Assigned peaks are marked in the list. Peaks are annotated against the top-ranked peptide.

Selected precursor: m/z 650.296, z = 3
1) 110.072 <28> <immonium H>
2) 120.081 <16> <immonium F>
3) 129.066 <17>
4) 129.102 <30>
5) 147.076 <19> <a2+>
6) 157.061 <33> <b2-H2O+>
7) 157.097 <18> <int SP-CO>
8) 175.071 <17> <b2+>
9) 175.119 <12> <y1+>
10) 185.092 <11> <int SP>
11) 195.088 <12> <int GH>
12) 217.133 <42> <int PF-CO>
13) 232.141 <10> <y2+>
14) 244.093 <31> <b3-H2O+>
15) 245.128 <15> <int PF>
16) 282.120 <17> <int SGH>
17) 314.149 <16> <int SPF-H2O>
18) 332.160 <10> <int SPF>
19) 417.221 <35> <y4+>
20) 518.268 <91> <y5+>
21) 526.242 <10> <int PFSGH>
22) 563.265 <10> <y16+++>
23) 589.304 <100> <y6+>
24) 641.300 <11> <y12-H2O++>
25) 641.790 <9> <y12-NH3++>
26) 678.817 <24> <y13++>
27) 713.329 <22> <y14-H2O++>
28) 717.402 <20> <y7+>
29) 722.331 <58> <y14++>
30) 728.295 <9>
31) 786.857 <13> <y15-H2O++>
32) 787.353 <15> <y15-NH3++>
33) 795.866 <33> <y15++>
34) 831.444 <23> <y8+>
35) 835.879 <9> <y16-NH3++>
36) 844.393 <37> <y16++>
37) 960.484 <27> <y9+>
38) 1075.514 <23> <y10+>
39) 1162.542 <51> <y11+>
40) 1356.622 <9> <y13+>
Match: SSSPFSGHSDENKATGQGR 99%
Mods: none | Formula: C78H121N27O32 | Calculated mass: 1947.8671 Da | Backbone bonds with an ion: 15 of 18 | Observed mass: 1947.866 Da | Order taken from the database: G7-H8, G16-Q17

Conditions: Sample conditions: run type: standard. Fragmentation technique: HCD. Sample: chemically synthesised peptides.